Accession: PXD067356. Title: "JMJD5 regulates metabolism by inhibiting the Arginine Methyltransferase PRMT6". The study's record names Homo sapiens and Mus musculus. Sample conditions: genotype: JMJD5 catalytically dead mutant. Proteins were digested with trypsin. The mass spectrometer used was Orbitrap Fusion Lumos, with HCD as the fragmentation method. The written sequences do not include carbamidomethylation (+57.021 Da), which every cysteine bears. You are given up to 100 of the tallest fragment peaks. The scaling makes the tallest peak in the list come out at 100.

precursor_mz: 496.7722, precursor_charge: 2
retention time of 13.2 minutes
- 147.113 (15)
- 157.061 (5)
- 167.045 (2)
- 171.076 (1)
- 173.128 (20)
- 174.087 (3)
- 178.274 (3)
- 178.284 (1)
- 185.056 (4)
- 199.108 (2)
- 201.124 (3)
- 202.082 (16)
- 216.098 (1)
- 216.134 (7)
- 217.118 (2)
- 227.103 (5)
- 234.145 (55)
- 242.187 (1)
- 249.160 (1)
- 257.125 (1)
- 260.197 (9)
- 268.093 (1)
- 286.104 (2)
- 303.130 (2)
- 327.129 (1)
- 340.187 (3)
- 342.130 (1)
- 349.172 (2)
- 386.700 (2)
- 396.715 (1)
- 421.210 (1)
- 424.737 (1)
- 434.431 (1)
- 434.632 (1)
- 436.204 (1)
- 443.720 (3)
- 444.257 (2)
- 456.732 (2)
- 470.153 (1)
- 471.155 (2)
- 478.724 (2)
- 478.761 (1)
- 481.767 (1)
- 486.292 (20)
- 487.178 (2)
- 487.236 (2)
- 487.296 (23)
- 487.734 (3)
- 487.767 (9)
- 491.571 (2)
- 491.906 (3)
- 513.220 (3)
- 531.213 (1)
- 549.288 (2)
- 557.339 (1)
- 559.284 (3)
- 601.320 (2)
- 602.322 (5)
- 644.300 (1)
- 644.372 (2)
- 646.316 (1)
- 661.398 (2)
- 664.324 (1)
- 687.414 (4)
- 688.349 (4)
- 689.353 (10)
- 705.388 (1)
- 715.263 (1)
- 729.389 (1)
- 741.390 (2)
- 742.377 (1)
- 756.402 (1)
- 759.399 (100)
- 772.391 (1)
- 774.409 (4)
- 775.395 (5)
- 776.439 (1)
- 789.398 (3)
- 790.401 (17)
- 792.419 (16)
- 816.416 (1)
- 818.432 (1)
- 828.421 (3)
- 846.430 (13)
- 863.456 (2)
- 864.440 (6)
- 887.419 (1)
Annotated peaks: 147.113 [y1] | 234.145 [y2] | 349.172 [y3] | 436.204 [y4] | 549.288 [y5] | 705.388 [y6] | 792.419 [y7] | 396.715 [y7^2+] | 201.124 [b2] | 444.257 [b4] | 557.339 [b5] | 644.372 [b6] | 759.399 [b7] | 846.430 [b8] | 216.134 [y2-18] | 217.118 [y2-17] | 774.409 [y7-18] | 775.395 [y7-17] | 741.390 [b7-18] | 742.377 [b7-17] | 828.421 [b8-18] | 173.128 [a2] | 818.432 [a8] | 487.767 [precursor-18^2+]
Leading candidate: SISRLSDSK
ID confidence: confident
Mods: none; Elemental formula: C40H73N13O16; Calculated monoisotopic mass: 991.5298 Da; Mass error: +0.0 ppm; Intensity explained: 56%; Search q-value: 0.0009; Precursor neutral mass: 991.530 Da; Residues the ladder does not order: S1-I2